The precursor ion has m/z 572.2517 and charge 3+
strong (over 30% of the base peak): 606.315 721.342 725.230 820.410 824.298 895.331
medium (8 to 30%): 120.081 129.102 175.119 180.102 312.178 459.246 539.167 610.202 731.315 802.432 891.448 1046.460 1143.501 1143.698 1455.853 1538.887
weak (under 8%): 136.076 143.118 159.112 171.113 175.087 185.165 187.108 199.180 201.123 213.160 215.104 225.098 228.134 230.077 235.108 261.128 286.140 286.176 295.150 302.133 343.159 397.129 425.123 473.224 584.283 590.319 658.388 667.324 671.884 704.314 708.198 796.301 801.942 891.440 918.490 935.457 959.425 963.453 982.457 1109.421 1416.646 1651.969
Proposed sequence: C(pyrocam)SGHNADVAVDFFHR
Probability: 0.70
Other possibilities: another sequence or form (prob. 0.30)
Observed mass: 1713.733 Da
Annotation:
mz,ion
175.12,y1+
312.18,y2+
459.25,y3+
606.32,y4+
721.34,y5+
820.41,y6+
891.45,y7+
425.12,b4+
539.17,b5+
610.20,b6+
725.23,b7+
824.30,b8+
895.33,b9+
1109.42,b11+
295.15,y2-NH3+
704.31,y5-NH3+
708.20,b7-NH3+
397.13,a4+
796.30,a8+
143.12,internal-VA-CO
171.11,internal-VA
187.11,internal-DV-CO
215.10,internal-DV
286.14,internal-ADV
120.08,imm F

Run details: This one is from Arabidopsis thaliana. Sample details: strain: Col-0; material: root; treatment: biotin 150 µM, 1 h; extract: streptavidin pull-down of biotinylated proteins. The proteins underwent trypsin digestion. Instrument of acquisition: Q Exactive HF. The peak lists were processed by MaxQuant, which moves fragments of known charge to their 1+ m/z.